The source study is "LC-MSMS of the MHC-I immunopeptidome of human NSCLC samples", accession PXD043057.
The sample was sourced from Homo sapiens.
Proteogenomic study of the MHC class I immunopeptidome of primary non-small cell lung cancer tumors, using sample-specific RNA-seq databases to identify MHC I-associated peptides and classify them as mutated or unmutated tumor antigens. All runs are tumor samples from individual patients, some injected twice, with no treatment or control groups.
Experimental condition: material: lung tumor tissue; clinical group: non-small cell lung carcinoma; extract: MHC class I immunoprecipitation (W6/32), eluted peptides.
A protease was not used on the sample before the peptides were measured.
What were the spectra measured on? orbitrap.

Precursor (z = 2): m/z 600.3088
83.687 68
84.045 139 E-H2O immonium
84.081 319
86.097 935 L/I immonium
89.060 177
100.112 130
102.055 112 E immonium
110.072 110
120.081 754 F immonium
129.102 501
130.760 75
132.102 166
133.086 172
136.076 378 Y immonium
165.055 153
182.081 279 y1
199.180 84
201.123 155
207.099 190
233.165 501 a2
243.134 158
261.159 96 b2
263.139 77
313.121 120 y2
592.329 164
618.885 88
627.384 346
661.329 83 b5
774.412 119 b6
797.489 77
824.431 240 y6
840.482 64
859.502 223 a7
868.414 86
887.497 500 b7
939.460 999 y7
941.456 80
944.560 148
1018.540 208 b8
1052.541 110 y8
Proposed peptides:
1. FIDERLLMY (0.99)
Modifications: none
Chemical formula: C56H86N12O15S
Theoretical neutral mass: 1198.6056 Da
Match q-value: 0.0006
Neutral mass: 1198.603 Da
Order not fixed by the main ion series: E4-R5